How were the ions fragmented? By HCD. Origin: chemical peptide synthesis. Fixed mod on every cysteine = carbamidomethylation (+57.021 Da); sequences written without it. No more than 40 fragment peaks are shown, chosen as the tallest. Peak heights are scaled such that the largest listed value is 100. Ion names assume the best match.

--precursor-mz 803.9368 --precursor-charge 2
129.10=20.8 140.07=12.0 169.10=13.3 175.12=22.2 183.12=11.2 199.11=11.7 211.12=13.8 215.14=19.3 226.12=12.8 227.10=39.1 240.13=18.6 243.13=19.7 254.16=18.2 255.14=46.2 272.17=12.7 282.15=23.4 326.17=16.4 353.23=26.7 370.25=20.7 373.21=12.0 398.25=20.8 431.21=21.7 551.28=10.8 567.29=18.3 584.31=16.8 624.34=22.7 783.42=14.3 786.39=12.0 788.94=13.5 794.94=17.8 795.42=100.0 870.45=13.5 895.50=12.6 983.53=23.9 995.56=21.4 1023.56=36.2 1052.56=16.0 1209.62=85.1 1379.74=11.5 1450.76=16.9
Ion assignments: 795.42 is prec-NH3(2+), 1209.62 is y12, 255.14 is y2-NH3, 227.10 is internal-PE, 1023.56 is b10, 983.53 is y10, 282.15 is b3-NH3, 624.34 is b6, 175.12 is y1, 995.56 is a10, 398.25 is b4, 370.25 is a4, 243.13 is internal-EL, 215.14 is internal-EL-CO, 567.29 is y6-NH3, 794.94 is prec-H2O(2+), 1450.76 is y15, 584.31 is y6, 326.17 is internal-VPE, 211.12 is b2-NH3, 870.45 is y9, 169.10 is internal-PA, 226.12 is internal-QP, 272.17 is y2, 895.50 is b9, 199.11 is internal-PE-CO
Sequence: RAAVPELSAQPAGSPR (99%)
Error: +0.2 ppm; Matched intensity: 76%; Bond coverage: 8 of 15